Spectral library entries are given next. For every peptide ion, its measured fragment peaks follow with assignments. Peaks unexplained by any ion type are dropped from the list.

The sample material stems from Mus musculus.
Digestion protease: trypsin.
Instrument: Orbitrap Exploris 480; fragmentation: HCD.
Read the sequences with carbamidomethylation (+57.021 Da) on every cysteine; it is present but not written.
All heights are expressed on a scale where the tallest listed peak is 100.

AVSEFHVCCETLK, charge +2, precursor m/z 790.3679
110.07 18 H immonium
120.08 18 F immonium
129.10 28 y1-H2O
130.09 23 y1-NH3
133.04 14 C(cam) immonium
143.12 65 a2
147.11 58 y1
171.11 43 b2
217.08 14 SE internal
240.14 12 b3-H2O
258.15 19 b3
260.20 22 y2
361.25 15 y3
369.18 13 b4-H2O
387.19 19 b4
490.28 10 y4
523.74 33 y8++
597.28 37 y9++
643.32 53 a6
650.32 12 y5
651.77 10 b11-H2O++
661.80 12 y10++
671.31 32 b6
705.31 100 y11++
742.39 10 a7
754.86 14 y12++
770.39 32 b7
781.86 29 prec-NH3++
810.35 73 y6
909.42 74 y7
930.42 11 b8
1046.48 77 y8
1193.55 37 y9
1219.49 17 b10
1302.54 15 b11-H2O
1320.53 28 b11
1322.58 12 y10
1409.62 37 y11
1433.63 12 b12
Conf.: high, 99%

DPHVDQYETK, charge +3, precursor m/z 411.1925
110.07 39 H immonium
129.10 39 y1-H2O
130.09 20 y1-NH3
136.08 100 Y immonium
147.11 38 y1
248.16 29 y2
359.19 26 y3-H2O
377.20 12 y3
449.22 11 b4
540.27 18 y4
651.30 10 y5-NH3
692.30 9 b6
Conf.: high, 99%

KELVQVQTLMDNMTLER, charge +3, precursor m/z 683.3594
175.12 29 y1
454.76 20 b8-H2O++
463.77 27 b8++
470.30 21 b4
518.29 37 y4
570.36 71 a5
598.36 36 b5
631.32 27 y5-H2O
649.33 26 y5
697.42 34 b6
717.35 20 y12-NH3++
763.38 50 y6
878.41 89 y7
908.51 23 b8-H2O
926.53 32 b8
992.42 19 y8-NH3
1009.44 100 y8
1039.61 27 b9
1122.53 27 y9
1223.57 25 y10
Conf.: high, 99%

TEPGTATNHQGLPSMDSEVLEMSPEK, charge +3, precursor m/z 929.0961
203.10 100 a2
231.10 82 b2
256.13 15 PGT internal
373.21 39 y3
460.24 38 y4
591.29 22 y5
720.32 37 y6
789.86 80 y14++
833.41 62 y7
846.41 19 y15++
852.40 55 y24+++
932.48 41 y8
1061.53 18 y9
1148.55 42 y10
1263.59 32 y11
1269.59 17 y24-NH3++
1394.64 18 y12
1481.67 14 y13
1578.71 68 y14
Conf.: high, 99%

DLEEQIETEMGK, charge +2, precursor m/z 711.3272
129.10 29 y1-H2O
147.11 17 y1
186.12 9 y2-H2O
201.12 100 a2
204.13 23 y2
215.14 10 LE-CO internal
229.12 47 b2
241.08 8 EE-H2O internal
242.15 11 QI internal
243.13 12 LE internal
259.09 13 EE internal
335.17 15 y3
358.16 19 b3
369.14 13 EEQ-H2O internal
387.15 10 EEQ internal
464.22 9 y4
487.21 9 b4
565.27 24 y5
615.26 8 b5
676.30 9 y6-H2O
694.31 50 y6
807.39 44 y7
839.37 12 b7-H2O
918.43 14 y8-NH3
935.45 28 y8
1046.49 7 y9-H2O
1064.49 44 y9
1193.53 30 y10
Conf.: high, 99%

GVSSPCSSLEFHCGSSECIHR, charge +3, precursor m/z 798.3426
110.07 7 H immonium
129.10 62 a2
157.10 41 b2
175.12 20 y1
226.12 14 b3-H2O
244.13 11 b3
248.07 8 CS internal
258.09 9 PC internal
313.15 21 b4-H2O
621.75 7 y10++
695.29 10 y11++
717.30 17 y18+++
759.81 6 y12++
816.36 6 y13++
859.88 11 y14++
903.39 32 y15++
945.42 16 y8
983.40 23 y16++
1023.42 9 y17-NH3++
1031.93 100 y17++
1075.45 15 y18++
1075.95 22 y18++ M+1
1105.44 17 y9
1118.96 37 y19++
1242.50 12 y10
Conf.: high, 99%